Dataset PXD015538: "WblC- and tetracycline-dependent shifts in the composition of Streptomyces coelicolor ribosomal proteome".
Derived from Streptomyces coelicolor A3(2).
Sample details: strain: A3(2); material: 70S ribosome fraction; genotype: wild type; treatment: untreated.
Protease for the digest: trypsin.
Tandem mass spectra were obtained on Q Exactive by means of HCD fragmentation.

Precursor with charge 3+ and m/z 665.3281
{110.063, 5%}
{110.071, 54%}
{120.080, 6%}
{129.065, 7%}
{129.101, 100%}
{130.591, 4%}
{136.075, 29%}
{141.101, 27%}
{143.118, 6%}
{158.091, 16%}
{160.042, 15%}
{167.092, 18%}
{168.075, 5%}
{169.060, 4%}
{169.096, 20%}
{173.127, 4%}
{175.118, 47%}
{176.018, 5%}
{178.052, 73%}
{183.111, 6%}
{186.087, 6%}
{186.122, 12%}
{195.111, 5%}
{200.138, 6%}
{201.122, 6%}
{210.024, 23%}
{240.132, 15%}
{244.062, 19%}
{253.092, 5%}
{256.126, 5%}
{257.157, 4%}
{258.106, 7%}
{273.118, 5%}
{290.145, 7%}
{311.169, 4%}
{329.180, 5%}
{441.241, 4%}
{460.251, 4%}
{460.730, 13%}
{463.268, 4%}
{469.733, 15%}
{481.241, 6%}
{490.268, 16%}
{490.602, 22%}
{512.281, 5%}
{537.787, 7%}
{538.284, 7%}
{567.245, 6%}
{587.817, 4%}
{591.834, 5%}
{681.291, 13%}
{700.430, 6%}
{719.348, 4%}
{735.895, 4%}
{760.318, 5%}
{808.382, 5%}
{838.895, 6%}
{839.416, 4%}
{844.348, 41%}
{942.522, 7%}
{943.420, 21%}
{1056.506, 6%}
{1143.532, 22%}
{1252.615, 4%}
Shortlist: {"AKEQVTH[Carbamidomethyl]SLVYNYNDR": 0.65, "something unlisted": 0.35}
Observed mass: 1992.962 Da
Fragment ions: 175.118 -> y1; 290.145 -> y2; 567.245 -> y4; 681.291 -> y5; 844.348 -> y6; 943.420 -> y7; 1056.506 -> y8; 1143.532 -> y9; 200.138 -> b2; 329.180 -> b3; 469.733 -> b8^2; 158.091 -> y1-NH3; 273.118 -> y2-NH3; 183.111 -> b2-NH3; 311.169 -> b3-H2O; 460.730 -> b8-H2O^2; 110.071 -> imm. H; 136.075 -> imm. Y